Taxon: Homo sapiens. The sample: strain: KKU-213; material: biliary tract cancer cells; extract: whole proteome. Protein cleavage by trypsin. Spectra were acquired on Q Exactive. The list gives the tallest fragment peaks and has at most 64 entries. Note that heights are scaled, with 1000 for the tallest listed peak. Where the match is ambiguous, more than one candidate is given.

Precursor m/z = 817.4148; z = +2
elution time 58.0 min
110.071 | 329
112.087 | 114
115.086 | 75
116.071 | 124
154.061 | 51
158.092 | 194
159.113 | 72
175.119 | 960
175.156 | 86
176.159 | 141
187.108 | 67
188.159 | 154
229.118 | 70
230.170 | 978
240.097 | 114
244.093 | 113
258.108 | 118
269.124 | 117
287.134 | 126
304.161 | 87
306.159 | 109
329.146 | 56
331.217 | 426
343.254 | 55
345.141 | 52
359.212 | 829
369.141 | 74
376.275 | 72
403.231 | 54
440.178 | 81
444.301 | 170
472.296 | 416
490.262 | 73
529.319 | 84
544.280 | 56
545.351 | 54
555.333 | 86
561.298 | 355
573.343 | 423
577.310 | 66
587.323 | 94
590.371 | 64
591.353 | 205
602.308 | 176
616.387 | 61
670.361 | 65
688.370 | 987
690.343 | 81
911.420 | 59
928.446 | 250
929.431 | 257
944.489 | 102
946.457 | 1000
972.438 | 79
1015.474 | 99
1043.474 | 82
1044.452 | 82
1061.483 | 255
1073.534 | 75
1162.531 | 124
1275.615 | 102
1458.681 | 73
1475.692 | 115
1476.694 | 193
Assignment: (tmt)-ELTN(deam)QQEASVER - 0.99
Mods: a TMT 6/10/11-plex tag on the N-terminus and deamidation on N4; Elemental formula: C64[13C]4H113N18[15N]O27; Matched intensity: 77%; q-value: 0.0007; Protein match: Dynactin subunit 1 (DCTN1, Q14203); Species: Homo sapiens
Peaks accounted for: 112.087: imm. R-NH3; 158.092: y1-NH3; 159.113: internal-SV-CO; 175.119: y1; 187.108: internal-SV; 229.118: internal-VE; 230.170: tag ion; 240.097: internal-QE-H2O; 244.093: internal-N(deam)Q; 258.108: internal-QE; 287.134: y2-NH3; 304.161: y2; 329.146: internal-QEA; 331.217: a1; 345.141: internal-TN(deam)Q; 359.212: b1; 403.231: y3; 444.301: a2; 472.296: b2; 490.262: y4; 545.351: a3; 555.333: b3-H2O; 561.298: y5; 573.343: b3; 670.361: b4-H2O; 688.370: b4; 690.343: y6; 928.446: y8-H2O; 929.431: y8-NH3; 944.489: b6; 946.457: y8; 1043.474: y9-H2O; 1044.452: y9-NH3; 1061.483: y9; 1073.534: b7; 1162.531: y10; 1275.615: y11